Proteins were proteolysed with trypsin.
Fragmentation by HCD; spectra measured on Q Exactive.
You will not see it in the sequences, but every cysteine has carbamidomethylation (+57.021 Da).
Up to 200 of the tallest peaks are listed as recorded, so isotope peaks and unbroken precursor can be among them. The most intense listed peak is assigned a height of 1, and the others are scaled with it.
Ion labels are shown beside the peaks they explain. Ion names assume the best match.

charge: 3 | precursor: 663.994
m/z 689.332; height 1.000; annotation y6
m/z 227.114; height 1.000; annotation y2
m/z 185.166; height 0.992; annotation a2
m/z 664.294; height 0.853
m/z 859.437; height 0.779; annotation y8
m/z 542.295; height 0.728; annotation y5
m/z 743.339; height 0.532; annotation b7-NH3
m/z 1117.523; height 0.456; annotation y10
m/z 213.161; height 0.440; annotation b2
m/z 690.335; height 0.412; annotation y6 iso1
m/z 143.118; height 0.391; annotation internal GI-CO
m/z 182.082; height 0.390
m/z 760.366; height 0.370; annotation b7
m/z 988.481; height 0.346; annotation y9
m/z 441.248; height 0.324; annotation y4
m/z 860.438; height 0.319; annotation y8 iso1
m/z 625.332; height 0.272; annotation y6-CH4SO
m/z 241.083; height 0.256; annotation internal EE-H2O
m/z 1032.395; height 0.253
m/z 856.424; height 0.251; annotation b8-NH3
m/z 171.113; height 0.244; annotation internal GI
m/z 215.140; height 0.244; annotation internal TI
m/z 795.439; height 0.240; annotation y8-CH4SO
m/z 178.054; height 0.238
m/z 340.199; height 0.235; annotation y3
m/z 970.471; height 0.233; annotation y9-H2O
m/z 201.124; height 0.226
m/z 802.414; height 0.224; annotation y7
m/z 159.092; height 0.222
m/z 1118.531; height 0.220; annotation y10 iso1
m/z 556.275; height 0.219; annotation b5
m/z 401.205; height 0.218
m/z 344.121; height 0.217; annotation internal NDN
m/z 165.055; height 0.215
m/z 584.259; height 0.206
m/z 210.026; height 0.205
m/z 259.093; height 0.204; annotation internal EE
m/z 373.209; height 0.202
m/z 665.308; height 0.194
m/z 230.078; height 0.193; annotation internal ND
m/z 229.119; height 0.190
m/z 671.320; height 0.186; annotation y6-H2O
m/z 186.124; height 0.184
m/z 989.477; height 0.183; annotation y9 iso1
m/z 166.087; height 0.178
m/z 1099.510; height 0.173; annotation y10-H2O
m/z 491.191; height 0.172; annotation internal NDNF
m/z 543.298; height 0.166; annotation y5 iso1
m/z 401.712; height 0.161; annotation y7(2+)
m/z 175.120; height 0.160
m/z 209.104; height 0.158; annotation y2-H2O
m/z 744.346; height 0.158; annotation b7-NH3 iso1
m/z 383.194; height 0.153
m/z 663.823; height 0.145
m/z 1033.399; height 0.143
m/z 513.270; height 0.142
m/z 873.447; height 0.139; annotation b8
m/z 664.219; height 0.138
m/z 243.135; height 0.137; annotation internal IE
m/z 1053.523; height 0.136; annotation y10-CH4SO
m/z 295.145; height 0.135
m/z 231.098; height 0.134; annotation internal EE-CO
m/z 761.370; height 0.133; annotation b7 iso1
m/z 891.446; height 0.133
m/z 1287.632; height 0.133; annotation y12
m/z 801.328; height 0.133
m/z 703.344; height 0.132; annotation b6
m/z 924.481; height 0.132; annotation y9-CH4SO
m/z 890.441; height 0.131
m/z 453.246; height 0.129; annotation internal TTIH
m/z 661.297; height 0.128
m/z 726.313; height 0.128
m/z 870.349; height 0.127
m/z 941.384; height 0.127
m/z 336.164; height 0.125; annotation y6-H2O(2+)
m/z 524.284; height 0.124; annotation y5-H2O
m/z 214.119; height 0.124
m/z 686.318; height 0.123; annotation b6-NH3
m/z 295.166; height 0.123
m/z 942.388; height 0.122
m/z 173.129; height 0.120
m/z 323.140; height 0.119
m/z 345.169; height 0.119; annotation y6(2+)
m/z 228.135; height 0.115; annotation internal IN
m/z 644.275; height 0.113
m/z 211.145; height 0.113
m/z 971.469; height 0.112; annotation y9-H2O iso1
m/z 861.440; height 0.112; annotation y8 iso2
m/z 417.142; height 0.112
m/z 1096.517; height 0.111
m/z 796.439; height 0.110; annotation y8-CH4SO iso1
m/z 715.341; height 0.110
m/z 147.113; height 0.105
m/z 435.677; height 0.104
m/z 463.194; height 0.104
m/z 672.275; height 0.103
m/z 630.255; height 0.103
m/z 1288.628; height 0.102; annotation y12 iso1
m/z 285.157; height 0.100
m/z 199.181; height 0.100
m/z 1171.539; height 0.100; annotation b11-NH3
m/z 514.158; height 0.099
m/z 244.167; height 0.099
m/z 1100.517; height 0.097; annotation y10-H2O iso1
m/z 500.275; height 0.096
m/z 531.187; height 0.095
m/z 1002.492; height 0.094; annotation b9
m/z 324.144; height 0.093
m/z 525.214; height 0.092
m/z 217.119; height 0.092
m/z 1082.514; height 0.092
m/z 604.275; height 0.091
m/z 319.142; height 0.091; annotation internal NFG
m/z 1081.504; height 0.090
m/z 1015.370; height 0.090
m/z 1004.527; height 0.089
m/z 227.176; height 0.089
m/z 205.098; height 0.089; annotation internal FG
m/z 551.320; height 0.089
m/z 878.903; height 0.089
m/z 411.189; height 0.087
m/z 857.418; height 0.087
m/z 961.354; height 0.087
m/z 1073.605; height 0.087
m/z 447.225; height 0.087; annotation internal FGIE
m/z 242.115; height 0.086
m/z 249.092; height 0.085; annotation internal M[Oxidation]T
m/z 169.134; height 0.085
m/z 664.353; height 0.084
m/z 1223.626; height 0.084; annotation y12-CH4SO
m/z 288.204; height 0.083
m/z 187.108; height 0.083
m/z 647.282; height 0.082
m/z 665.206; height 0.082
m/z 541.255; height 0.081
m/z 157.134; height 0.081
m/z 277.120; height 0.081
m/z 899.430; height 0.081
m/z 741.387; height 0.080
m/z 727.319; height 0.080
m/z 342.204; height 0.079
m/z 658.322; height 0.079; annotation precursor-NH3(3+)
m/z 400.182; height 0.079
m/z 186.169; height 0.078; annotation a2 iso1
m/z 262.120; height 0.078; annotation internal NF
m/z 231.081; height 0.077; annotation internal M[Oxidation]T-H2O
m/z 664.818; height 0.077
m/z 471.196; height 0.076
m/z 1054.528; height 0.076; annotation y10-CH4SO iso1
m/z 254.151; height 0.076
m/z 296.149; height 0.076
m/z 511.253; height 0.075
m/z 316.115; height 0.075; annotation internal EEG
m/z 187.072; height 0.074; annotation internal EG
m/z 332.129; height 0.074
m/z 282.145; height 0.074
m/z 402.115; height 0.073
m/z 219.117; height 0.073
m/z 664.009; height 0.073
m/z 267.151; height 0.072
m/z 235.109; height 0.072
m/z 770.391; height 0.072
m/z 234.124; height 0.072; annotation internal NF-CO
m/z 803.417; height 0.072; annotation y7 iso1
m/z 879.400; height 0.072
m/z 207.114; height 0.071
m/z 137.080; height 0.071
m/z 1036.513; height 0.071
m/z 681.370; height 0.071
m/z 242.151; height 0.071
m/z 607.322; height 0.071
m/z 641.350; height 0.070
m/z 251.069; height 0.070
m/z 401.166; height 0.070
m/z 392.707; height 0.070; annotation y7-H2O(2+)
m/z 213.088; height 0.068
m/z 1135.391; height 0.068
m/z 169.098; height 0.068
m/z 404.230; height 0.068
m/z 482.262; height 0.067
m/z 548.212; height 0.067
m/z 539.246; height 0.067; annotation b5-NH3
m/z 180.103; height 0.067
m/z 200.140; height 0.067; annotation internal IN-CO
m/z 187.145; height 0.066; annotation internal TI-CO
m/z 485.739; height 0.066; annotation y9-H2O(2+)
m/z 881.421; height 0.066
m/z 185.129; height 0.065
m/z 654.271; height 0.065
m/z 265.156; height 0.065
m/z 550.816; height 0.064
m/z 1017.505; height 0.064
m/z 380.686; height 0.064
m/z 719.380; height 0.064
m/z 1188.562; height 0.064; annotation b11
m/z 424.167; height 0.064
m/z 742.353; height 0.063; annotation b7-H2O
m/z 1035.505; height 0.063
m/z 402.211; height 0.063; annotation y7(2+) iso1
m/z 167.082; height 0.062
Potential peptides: {"VINDNFGIEEGLM[Oxidation]TTIHA": "near certain, 99%"}
Molecular formula: C86H136N22O30S | Calculated monoisotopic mass: 1988.9513 Da | Matched intensity: 55% | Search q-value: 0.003 | Neutral mass: 1988.960 Da | Termini: one end was not made by the enzyme | Order not shown by the fragments: V1-I2, N3-N5, H17-A18